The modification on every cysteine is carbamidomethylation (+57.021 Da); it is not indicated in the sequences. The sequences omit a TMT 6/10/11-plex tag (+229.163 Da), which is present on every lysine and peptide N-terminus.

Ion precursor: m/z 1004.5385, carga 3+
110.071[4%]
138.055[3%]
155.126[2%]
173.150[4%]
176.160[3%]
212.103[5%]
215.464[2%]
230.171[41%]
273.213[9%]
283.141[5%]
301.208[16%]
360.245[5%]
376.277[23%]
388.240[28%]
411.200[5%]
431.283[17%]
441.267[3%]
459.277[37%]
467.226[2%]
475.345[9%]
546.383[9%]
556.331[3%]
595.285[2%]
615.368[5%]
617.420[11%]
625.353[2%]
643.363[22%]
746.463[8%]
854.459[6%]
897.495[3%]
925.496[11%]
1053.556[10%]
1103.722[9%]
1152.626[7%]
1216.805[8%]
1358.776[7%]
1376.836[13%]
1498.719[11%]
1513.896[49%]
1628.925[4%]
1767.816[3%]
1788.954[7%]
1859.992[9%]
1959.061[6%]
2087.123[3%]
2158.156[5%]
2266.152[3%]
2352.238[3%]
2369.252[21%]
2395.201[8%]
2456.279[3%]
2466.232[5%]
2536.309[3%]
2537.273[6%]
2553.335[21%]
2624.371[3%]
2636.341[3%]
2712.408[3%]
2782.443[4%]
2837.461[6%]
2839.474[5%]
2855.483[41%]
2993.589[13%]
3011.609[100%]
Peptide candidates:
- ASAPSPNAQVACDHCLKEAAVK, very strong, 99%
Error: -0.0 ppm | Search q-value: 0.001 | Taxon: Homo sapiens | Measured neutral mass: 3010.594 Da | Residues whose order the peaks leave open: P6-N7
Assigned peaks: precursor+ at 3011.609 | y_9+ at 1513.896 | whole tag at 230.171 | b_3+ at 459.277 | b_2+ at 388.240 | y_1+ at 376.277 | b_5+ at 643.363 | y_19+ at 2553.335 | y_17+ at 2369.252 | a_3+ at 431.283 | b_1+ at 301.208 | y_8+ at 1376.836 | b_8+ at 925.496 | b_13+ at 1498.719 | y_4+ at 617.420 | b_9+ at 1053.556 | a_1+ at 273.213 | y_6+ at 1103.722 | y_12+ at 1859.992 | y_2+ at 475.345 | y_3+ at 546.383 | y_5+ at 746.463 | b_18+ at 2395.201 | y_7+ at 1216.805 | y_11+ at 1788.954 | b_10+ at 1152.626 | b_20+ at 2537.273 | y_13+ at 1959.061 | b_7+ at 854.459 | internal-PN at 212.103 | a_2+ at 360.245 | internal-PNA at 283.141 | a_5+ at 615.368 | internal-PNAQ at 411.200 | y_15+ at 2158.156 | b_19+ at 2466.232 | imm(H) at 110.071 | y_10+ at 1628.925 | b_21+ at 2636.341 | b_4+ at 556.331 | y_14+ at 2087.123 | b_17+ at 2266.152 | b_3-H2O+ at 441.267 | y_19-NH3+ at 2536.309 | y_18+ at 2456.279 | y_20+ at 2624.371 | y_17-NH3+ at 2352.238 | b_5-H2O+ at 625.353 | internal-PSPNA at 467.226 | internal-PSPNAQ at 595.285

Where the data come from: The sample under study is from Homo sapiens. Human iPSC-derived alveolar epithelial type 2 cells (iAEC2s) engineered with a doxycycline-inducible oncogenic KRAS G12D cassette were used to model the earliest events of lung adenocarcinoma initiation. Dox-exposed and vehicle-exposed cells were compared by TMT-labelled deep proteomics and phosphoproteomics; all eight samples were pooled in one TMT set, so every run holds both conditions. The sample: strain: iPSC line with NKX2-1 GFP and SFTPC tdTomato reporters; material: iPSC-derived alveolar epithelial type 2 cells; genotype: doxycycline-inducible KRAS G12D in AAVS1; extract: whole proteome; tmt mix: doxycycline vs vehicle. Proteolytic enzyme: trypsin. The mass spectrometer used for acquisition was Q Exactive HF-X. The software merged each recognised isotope cluster into one peak at charge 1.